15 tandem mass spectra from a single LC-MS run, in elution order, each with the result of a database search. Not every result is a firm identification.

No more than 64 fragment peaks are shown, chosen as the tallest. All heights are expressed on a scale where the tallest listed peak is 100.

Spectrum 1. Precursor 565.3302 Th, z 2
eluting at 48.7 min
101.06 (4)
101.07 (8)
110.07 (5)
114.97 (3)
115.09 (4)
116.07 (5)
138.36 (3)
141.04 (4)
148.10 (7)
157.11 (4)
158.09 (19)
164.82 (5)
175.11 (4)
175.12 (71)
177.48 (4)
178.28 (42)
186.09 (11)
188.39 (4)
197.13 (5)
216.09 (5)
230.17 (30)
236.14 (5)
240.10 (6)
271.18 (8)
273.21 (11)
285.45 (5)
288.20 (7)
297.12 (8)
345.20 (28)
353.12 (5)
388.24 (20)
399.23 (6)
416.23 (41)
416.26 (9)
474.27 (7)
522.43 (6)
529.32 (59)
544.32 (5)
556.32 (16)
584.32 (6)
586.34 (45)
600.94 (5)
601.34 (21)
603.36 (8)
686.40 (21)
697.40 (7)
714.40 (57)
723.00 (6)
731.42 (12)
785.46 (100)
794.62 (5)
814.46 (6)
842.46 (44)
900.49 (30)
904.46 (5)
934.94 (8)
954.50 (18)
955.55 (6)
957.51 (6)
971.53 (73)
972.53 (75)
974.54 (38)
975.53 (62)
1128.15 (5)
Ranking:
1. (tmt)-DALGQQLR 99%
Share of listed intensity explained: 56%; Cleavages seen: 7 of 7; Residues whose order the peaks leave open: none
Marked peaks: y7 at 785.46; y1 at 175.12; b3 at 529.32; b5 at 714.40; b4 at 586.34; b6 at 842.46; b2 at 416.23; whole tag at 230.17; b1 at 345.20; y5 at 601.34; a5 at 686.40; a2 at 388.24; y1-17 at 158.09; precursor-18^2+ at 556.32; int(GQ) at 186.09; y3 at 416.26; immonium Q at 101.07; y2-17 at 271.18; y6-17 at 697.40; y2 at 288.20; b7 at 955.55; y3-17 at 399.23; a6 at 814.46; y5-17 at 584.32; y4 at 544.32; y1-18 at 157.11

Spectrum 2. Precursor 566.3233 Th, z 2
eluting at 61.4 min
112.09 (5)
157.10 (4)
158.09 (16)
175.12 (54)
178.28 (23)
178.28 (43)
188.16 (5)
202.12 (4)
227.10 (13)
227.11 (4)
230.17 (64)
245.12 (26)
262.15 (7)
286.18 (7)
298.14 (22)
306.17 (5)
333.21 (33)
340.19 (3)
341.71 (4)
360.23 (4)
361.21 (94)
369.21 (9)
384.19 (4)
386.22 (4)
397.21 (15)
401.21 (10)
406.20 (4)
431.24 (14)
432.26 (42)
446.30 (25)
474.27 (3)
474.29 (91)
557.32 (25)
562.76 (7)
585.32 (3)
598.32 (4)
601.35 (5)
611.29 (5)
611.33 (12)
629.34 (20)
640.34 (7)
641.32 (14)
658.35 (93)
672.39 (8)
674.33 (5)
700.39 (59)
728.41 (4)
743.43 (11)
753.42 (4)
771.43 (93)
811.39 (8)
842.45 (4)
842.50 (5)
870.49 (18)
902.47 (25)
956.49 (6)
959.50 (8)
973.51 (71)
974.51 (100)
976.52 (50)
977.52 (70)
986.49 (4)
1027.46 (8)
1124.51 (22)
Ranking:
1. (tmt)-MIPEAVSR 99%
Share of listed intensity explained: 59%; Cleavages seen: 6 of 7; Protein: Clusterin (CLU, P25473); Residues whose order the peaks leave open: P3-E4
Marked peaks: b1 at 361.21; y6 at 658.35; b5 at 771.43; b2 at 474.29; whole tag at 230.17; b4 at 700.39; y1 at 175.12; y4 at 432.26; a1 at 333.21; y2-17 at 245.12; precursor-18^2+ at 557.32; a2 at 446.30; int(PEA) at 298.14; b6 at 870.49; y1-17 at 158.09; int(PEAV) at 397.21; y6-17 at 641.32; int(PE) at 227.10; a5 at 743.43; a4 at 672.39; y2 at 262.15; y6-18 at 640.34; a6 at 842.50; immonium R-17 at 112.09; y7^2+ at 386.22; b5-18 at 753.42; int(IPE) at 340.19

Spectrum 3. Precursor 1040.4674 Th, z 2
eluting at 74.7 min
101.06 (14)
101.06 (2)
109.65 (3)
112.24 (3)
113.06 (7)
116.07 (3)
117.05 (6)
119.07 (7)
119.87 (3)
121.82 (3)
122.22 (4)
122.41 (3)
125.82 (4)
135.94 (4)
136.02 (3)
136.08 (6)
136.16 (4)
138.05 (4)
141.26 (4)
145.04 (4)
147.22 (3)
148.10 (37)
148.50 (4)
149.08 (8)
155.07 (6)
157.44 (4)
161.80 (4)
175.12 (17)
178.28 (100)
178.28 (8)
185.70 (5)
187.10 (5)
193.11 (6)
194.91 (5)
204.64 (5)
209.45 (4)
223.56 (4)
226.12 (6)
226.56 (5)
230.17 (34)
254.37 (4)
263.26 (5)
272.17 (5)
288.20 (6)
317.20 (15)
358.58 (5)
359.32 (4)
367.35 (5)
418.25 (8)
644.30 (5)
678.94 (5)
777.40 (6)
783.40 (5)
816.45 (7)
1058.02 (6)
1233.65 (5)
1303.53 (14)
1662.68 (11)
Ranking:
1. (tmt)-STPFDNEYYNGLC(cam)DR 65%
Marked peaks: whole tag at 230.17; y1 at 175.12; b1 at 317.20; y10 at 1303.53; y13 at 1662.68; b2 at 418.25; b5 at 777.40; immonium Y at 136.08

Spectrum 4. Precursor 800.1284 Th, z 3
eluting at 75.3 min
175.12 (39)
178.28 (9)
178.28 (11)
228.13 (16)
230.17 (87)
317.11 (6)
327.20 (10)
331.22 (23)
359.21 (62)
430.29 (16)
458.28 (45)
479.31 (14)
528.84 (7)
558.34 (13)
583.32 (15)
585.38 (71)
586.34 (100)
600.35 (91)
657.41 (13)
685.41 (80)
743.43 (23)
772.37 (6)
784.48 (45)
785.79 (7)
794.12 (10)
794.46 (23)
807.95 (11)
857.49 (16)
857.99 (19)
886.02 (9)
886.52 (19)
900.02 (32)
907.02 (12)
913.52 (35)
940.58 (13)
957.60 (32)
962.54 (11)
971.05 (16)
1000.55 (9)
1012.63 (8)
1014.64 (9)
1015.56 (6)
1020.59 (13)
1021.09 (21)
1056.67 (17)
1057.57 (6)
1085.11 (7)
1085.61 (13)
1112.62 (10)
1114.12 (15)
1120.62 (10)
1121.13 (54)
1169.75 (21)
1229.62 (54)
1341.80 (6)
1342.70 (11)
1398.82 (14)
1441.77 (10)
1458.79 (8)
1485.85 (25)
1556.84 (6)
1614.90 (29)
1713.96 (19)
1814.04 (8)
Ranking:
1. (tmt)-EVQVVESGGDLVK(tmt)PAGSLR 75%
Marked peaks: b3 at 586.34; y6 at 600.35; whole tag at 230.17; b4 at 685.41; y9^2+ at 585.38; b1 at 359.21; b10 at 1229.62; b5 at 784.48; b2 at 458.28; y1 at 175.12; b6 at 913.52; y7 at 957.60; b13^2+ at 900.02; y14 at 1614.90; y13 at 1485.85; y13^2+ at 743.43; a1 at 331.22; precursor-17^3+ at 794.46; y18^2+ isotope at 1021.09; y9 at 1169.75; y15^2+ isotope at 857.99; y15 at 1713.96; y8 at 1056.67; y15^2+ at 857.49; int(VQ) at 228.13; y17^2+ at 971.05; a2 at 430.29; y6-17 at 583.32; y12 at 1398.82; y7^2+ at 479.31; a3 at 558.34; y7-17 at 940.58; a4 at 657.41; y18^2+ at 1020.59; y16^2+ at 907.02; b11 at 1342.70; y14^2+ at 807.95; y17-17^2+ at 962.54; precursor-18^3+ at 794.12; int(VQV) at 327.20; b12 at 1441.77; b7 at 1000.55; y8^2+ at 528.84; y11 at 1341.80; b8 at 1057.57; int(SGGD) at 317.11

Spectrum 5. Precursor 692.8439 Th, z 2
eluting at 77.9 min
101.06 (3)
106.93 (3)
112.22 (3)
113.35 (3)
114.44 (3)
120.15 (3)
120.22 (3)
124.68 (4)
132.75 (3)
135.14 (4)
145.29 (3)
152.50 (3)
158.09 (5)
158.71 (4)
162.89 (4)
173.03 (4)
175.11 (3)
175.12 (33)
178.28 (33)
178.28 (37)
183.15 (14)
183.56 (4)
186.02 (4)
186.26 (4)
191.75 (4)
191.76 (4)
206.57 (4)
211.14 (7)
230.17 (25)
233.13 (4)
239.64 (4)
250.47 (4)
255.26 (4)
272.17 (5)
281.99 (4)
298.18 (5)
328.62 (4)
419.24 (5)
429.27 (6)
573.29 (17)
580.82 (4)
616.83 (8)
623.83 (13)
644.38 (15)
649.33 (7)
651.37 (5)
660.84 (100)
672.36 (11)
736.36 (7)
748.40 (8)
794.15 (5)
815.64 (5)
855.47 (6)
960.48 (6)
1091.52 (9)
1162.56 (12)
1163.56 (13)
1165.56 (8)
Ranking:
1. (tmt)-M(ox)MEVPYVDR 30%
2. (tmt)-MM(ox)EVPYVDR 25%
Marked peaks under the best match: precursor-64^2+ at 660.84; y1 at 175.12; whole tag at 230.17; b3-64 at 573.29; b4-64 at 672.36; y6 at 748.40; y5 at 649.33; b4 at 736.36; y1-17 at 158.09

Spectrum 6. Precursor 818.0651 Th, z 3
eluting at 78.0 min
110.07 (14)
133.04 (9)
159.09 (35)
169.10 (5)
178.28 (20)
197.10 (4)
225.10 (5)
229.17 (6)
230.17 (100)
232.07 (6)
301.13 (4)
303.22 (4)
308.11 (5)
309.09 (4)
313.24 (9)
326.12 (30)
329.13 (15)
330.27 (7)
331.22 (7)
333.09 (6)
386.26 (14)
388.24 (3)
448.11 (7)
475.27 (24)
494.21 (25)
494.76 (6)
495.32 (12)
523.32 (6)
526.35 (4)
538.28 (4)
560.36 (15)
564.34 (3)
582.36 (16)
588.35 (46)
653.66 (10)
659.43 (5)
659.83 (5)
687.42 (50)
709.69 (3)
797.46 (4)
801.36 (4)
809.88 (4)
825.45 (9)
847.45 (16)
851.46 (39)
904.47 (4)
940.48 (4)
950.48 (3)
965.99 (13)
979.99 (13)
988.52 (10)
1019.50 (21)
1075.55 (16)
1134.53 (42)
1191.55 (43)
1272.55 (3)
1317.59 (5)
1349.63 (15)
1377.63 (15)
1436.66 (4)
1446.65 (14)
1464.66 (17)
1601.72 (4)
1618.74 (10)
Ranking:
1. (tmt)-TGSIVC(cam)GDDGWSHK(tmt)PAC(cam)F 99%
Share of listed intensity explained: 84%; Cleavages seen: 15 of 17; Protein: Complement factor H (CFH, A0A8C0S2A6); Residues whose order the peaks leave open: P15-A16, C17-F18
Marked peaks: whole tag at 230.17; b5 at 687.42; b4 at 588.35; b10 at 1191.55; b9 at 1134.53; y5 at 851.46; immonium W at 159.09; y2 at 326.12; y4 at 494.21; b3 at 475.27; b8 at 1019.50; b12 at 1464.66; y7 at 1075.55; int(SHK(tmt)) at 582.36; b6 at 847.45; a11 at 1349.63; int(PAC(cam)) at 329.13; a4 at 560.36; b11 at 1377.63; immonium H at 110.07; b12-18 at 1446.65; b14^2+ at 979.99; int(HK(tmt)) at 495.32; y6 at 988.52; immonium C(cam) at 133.04; b1 at 331.22; int(C(cam)GDD) at 448.11; int(C(cam)GD) at 333.09; y6^2+ at 494.76; int(AC(cam)) at 232.07; int(PA) at 169.10; int(SH) at 225.10; y9^2+ at 659.83; y2-18 at 308.11; a5 at 659.43; b13^2+ at 801.36; b7 at 904.47; a1 at 303.22; b13 at 1601.72; a12 at 1436.66; int(K(tmt)PA) at 526.35; int(SH-28) at 197.10; y7^2+ at 538.28; int(SHK(tmt)-18) at 564.34; b2 at 388.24

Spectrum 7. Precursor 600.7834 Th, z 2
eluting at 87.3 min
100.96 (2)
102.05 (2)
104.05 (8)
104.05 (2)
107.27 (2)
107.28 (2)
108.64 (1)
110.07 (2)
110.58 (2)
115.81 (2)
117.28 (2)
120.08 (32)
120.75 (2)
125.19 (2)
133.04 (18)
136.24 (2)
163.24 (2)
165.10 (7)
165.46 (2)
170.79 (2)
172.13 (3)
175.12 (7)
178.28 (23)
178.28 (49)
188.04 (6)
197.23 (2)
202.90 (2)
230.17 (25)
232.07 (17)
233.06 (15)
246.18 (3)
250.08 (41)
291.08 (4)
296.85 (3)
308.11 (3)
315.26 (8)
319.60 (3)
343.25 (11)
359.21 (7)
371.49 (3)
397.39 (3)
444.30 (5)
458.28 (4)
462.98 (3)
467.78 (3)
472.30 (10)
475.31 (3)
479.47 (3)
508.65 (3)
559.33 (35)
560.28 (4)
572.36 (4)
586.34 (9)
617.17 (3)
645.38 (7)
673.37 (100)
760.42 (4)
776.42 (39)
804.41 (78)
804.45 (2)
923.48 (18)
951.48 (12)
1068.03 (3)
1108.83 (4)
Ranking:
1. (tmt)-ITDNMFC(cam)A 98%
Share of listed intensity explained: 66%; Cleavages seen: 6 of 7; Residues whose order the peaks leave open: C7-A8
Marked peaks: b4 at 673.37; b5 at 804.41; y2 at 250.08; a5 at 776.42; b3 at 559.33; immonium F at 120.08; whole tag at 230.17; immonium C(cam) at 133.04; a6 at 923.48; y2-18 at 232.07; b6 at 951.48; b1 at 343.25; immonium M at 104.05; a1 at 315.26; a4 at 645.38; b2 at 444.30; int(FC(cam)) at 308.11

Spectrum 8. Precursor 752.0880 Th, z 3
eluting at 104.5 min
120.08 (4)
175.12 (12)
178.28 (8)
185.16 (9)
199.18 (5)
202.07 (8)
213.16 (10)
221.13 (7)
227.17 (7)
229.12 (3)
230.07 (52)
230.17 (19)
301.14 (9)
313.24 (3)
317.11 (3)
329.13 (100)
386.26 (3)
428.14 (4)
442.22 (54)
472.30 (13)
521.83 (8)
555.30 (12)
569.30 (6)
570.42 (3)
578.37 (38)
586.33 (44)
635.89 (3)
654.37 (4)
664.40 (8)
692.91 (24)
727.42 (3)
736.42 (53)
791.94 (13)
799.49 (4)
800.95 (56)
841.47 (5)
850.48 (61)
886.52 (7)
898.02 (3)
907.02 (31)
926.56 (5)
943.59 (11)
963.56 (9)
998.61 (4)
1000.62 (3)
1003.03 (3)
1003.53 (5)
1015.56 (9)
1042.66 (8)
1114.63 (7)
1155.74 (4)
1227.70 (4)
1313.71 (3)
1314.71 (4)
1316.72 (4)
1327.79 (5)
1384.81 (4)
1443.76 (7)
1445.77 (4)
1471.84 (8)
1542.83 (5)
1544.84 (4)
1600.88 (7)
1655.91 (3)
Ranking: no confident match

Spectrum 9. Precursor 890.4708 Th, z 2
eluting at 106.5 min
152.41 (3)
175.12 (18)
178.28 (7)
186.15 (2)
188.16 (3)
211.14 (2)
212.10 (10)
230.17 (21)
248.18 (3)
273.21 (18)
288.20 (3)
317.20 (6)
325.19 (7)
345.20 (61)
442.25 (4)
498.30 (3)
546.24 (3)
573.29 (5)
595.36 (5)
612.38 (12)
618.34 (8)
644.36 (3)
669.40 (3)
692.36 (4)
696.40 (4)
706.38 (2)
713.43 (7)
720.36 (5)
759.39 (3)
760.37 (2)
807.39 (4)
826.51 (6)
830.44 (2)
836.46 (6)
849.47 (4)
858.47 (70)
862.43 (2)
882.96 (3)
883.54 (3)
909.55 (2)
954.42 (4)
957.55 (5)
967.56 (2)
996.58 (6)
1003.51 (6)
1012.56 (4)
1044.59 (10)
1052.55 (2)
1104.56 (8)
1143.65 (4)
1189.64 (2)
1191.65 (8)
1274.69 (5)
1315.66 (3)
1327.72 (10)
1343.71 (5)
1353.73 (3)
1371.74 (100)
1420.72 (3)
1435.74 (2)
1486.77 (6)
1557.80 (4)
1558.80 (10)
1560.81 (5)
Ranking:
1. (tmt)-DPMFSM(ox)ITPNILR 70%
2. (tmt)-DPM(ox)FSMITPNILR 25%
Protein: Complement C3 (C3, A0A8C0NYP3)
Marked peaks under the best match: y12-64 at 1371.74; precursor-64^2+ at 858.47; b1 at 345.20; whole tag at 230.17; y1 at 175.12; y5 at 612.38; b8-64 at 1104.56; int(PNI) at 325.19; y6 at 713.43; b7-64 at 1003.51; y7 at 826.51; a1 at 317.20; y9-64 at 996.58; y11-64 at 1274.69; b3 at 573.29; y5-17 at 595.36; b4 at 720.36; y10-64 at 1143.65; b6 at 954.42; b5 at 807.39; a4 at 692.36; y6-17 at 696.40; b2 at 442.25; b10-64 at 1315.66; y4-17 at 498.30; y2 at 288.20; y8-64 at 909.55; y10-18 at 1189.64; y12 at 1435.74

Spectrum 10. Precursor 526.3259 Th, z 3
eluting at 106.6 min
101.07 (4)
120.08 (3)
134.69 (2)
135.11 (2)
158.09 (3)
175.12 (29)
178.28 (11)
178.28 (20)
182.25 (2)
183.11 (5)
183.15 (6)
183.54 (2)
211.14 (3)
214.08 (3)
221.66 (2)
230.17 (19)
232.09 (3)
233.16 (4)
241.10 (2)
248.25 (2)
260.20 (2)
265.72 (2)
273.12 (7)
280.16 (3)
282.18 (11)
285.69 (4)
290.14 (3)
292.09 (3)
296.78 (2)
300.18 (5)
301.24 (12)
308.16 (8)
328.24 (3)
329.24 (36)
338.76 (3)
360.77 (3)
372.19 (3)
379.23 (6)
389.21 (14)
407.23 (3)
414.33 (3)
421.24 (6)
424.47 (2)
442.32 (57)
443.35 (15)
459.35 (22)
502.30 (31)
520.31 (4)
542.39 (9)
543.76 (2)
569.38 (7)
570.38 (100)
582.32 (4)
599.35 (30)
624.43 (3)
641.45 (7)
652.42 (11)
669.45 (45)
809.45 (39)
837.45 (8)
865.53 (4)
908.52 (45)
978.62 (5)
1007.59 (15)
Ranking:
1. (tmt)-VLQVVN(-nh3)LPIVDR 75%
Marked peaks: b3 at 570.38; b2 at 442.32; y8 at 908.52; b4 at 669.45; y7 at 809.45; b1 at 329.24; y4 at 502.30; y5 at 599.35; y1 at 175.12; whole tag at 230.17; y9 at 1007.59; y3 at 389.21; a1 at 301.24; b4-17 at 652.42; a3 at 542.39; int(N(-nh3)LP) at 308.16; y2-17 at 273.12; a4 at 641.45; int(N(-nh3)LPI) at 421.24; int(LP-28) at 183.15; y5^2+ at 300.18; b7 at 978.62; b6 at 865.53; immonium Q at 101.07; y5-17 at 582.32; y3-17 at 372.19; y2 at 290.14; a2 at 414.33; int(VN(-nh3)LP) at 407.23; int(LP) at 211.14; y1-17 at 158.09

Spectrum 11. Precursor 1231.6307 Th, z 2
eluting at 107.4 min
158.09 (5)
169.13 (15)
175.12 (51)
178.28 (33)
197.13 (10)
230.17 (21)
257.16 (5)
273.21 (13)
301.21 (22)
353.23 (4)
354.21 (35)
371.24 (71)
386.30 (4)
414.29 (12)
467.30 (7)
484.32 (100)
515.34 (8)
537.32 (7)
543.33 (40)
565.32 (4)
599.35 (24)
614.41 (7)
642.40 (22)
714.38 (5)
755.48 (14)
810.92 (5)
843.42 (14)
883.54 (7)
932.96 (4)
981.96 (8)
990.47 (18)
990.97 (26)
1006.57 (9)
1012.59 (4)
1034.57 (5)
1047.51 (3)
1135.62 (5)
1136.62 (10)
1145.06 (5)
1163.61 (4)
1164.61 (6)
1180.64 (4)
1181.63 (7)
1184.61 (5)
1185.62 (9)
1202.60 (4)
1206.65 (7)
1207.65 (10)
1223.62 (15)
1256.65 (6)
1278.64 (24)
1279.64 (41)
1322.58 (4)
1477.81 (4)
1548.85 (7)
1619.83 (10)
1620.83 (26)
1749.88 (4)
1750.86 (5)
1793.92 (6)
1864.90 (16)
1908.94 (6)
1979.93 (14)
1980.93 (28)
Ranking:
1. (tmt)-ALEVLQEEDLIDEDDIPVR with a sodium ion in place of a proton (+21.982 Da); the site is not settled 90%
Marked peaks: y4 at 484.32; y3 at 371.24; y1 at 175.12; b3 at 543.33; y3-17 at 354.21; b9 at 1278.64; y5 at 599.35; b4 at 642.40; b1 at 301.21; whole tag at 230.17; int(PV-28) at 169.13; y7 at 843.42; b5 at 755.48; a1 at 273.21; b2 at 414.29; int(PV) at 197.13; b12 at 1619.83; a7 at 1006.57; a3 at 515.34; b6 at 883.54; a4 at 614.41; y4-17 at 467.30; b8 isotope at 1164.61; y6 at 714.38; y2-17 at 257.16; y1-17 at 158.09; a8 at 1135.62; b7 at 1034.57; y10 at 1184.61; a2 at 386.30; b8 at 1163.61; y3-18 at 353.23

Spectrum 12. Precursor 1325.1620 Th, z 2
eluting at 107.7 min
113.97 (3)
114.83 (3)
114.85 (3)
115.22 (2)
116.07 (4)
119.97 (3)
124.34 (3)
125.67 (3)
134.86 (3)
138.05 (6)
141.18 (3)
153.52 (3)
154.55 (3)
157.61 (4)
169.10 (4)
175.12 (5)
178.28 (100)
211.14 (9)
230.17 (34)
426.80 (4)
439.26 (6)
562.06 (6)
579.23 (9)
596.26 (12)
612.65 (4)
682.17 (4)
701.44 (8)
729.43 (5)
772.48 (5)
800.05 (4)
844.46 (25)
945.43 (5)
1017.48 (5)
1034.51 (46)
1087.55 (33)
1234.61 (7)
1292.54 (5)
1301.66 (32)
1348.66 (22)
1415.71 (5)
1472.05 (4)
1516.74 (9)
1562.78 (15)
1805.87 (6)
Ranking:
1. (tmt)-ALSK(succ)DQDFNPAVPLVENFC(cam)R 40%
Marked peaks: y8 at 1034.51; whole tag at 230.17; b7 at 1087.55; y11 at 1301.66; b5 at 844.46; b9 at 1348.66; y13 at 1562.78; y4 at 596.26; y4-17 at 579.23; b11 at 1516.74; int(PL) at 211.14; a4 at 701.44; b8 at 1234.61; int(PLVE) at 439.26; y15 at 1805.87; y8-17 at 1017.48; y1 at 175.12; b4 at 729.43; y12 at 1415.71; int(PA) at 169.10

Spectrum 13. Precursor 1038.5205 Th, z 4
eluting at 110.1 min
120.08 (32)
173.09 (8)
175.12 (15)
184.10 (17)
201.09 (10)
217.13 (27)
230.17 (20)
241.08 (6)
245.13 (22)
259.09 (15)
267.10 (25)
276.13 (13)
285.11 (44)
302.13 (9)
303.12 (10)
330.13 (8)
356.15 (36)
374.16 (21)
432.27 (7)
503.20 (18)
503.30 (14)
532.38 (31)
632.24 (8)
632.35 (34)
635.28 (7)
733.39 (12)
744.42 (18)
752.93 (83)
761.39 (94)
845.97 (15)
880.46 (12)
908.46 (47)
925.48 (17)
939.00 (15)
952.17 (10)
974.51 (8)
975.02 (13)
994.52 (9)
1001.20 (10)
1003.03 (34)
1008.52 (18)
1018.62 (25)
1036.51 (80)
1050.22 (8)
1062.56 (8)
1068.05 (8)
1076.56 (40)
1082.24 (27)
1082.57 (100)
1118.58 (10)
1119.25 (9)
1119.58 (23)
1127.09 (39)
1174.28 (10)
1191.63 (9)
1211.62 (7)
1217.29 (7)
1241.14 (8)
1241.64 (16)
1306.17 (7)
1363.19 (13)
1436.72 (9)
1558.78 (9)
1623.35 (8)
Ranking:
1. (tmt)-TTAEEFQPFFNEK(succ)TFGAGEADC(cam)GLRPLFEK(tmt)R 90%
Share of listed intensity explained: 65%; Cleavages seen: 17 of 30; Protein: Prothrombin (F2, A0A8C0SEK6); Residues whose order the peaks leave open: T1-T2, P8-E12, G18-E19, A20-D21, C22-R25, P26-E29
Marked peaks: b5 at 761.39; y10^2+ at 752.93; b7 at 1036.51; b6 at 908.46; y17^2+ at 1076.56; y18^2+ at 1127.09; y16^2+ at 1003.03; b4 at 632.35; immonium F at 120.08; y2 at 532.38; int(PF-28) at 217.13; y6 at 1018.62; int(PF) at 245.13; whole tag at 230.17; a7 at 1008.52; y10-17^2+ at 744.42; y19^2+ isotope at 1241.64; y14^2+ at 939.00; y12^2+ at 845.97; y1 at 175.12; int(EE) at 259.09; b3 at 503.30; int(FQ) at 276.13; y15^2+ isotope at 975.02; a6 at 880.46; a5 at 733.39; int(AE) at 201.09; y18-17^2+ at 1118.58; y16-17^2+ at 994.52; int(TAE) at 302.13; y15^2+ at 974.51; y17-17^2+ at 1068.05; int(AEE) at 330.13; int(TA) at 173.09; y19^2+ at 1241.14; int(PFFNE) at 635.28; b2 at 432.27; int(EE-18) at 241.08

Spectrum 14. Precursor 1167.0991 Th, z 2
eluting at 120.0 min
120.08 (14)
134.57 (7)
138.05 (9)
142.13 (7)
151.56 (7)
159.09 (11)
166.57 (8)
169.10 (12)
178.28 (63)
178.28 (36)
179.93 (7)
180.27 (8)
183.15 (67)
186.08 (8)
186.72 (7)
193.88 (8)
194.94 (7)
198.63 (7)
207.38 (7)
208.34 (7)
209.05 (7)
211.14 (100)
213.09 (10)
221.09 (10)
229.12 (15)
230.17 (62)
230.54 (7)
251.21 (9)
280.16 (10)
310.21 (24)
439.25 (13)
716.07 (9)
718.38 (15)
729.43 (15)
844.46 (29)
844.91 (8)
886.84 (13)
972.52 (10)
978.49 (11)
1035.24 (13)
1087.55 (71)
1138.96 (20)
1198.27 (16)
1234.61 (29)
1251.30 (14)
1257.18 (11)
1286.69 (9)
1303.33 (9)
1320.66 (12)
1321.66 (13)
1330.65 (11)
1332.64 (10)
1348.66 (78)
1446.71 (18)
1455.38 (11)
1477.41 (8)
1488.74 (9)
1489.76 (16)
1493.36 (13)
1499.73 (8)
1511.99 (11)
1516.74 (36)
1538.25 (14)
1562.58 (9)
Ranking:
1. (tmt)-ALSK(succ)DQDFNPAVPLVENF 40%
Marked peaks: b9 at 1348.66; b7 at 1087.55; whole tag at 230.17; b11 at 1516.74; b5 at 844.46; b8 at 1234.61; int(VPL) at 310.21; b4 at 729.43; y6 at 718.38; immonium F at 120.08; int(PLVE) at 439.25; a9 isotope at 1321.66; a9 at 1320.66; b9-18 at 1330.65; b6 at 972.52; b11-17 at 1499.73

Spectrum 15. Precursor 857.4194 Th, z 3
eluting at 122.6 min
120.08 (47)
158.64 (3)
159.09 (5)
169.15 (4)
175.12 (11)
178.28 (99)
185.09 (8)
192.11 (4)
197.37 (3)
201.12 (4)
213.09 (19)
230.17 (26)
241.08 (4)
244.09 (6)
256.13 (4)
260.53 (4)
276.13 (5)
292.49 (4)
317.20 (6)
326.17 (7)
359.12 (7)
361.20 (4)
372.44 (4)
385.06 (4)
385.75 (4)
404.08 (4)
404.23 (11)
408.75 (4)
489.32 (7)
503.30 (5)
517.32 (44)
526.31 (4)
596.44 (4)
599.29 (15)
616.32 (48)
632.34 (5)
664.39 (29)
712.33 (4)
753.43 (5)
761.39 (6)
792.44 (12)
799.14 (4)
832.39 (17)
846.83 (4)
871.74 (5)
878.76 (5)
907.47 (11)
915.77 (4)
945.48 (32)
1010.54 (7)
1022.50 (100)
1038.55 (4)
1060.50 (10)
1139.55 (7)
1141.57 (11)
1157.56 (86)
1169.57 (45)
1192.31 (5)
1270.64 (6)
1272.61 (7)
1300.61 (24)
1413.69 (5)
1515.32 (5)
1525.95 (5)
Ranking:
1. (tmt)-SSIFQDDFMIPDISEPGTWR 99%
Share of listed intensity explained: 75%; Cleavages seen: 16 of 19; Residues whose order the peaks leave open: S14-E15, P16-T18
Marked peaks: b7 at 1022.50; y10 at 1157.56; y5 at 616.32; immonium F at 120.08; b8 at 1169.57; b3 at 517.32; y8 at 945.48; b4 at 664.39; whole tag at 230.17; b9 at 1300.61; int(PD) at 213.09; y7 at 832.39; y5-17 at 599.29; b5 at 792.44; y1 at 175.12; b2 at 404.23; b6 at 907.47; a8 at 1141.57; y9 at 1060.50; int(PD-28) at 185.09; a9 at 1272.61; y10-18 at 1139.55; int(IPD) at 326.17; int(QDD) at 359.12; a3 at 489.32; y11 at 1270.64; int(QD) at 244.09; b1 at 317.20; int(FQ) at 276.13; immonium W at 159.09; b10 at 1413.69; y2 at 361.20; int(PGT) at 256.13; int(SI) at 201.12

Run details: The study's record names Canis lupus familiaris and Angiostrongylus vasorum. Recorded for this sample: material: serum; health: healthy; tmt channels: Angiostrongylus vasorum ESP-treated and PBS control, 5 dogs each; extract: post-polymer N-terminal peptides (TAILS). Protease used: trypsin. The mass spectrometer used was Orbitrap Fusion Lumos, with HCD as the fragmentation method.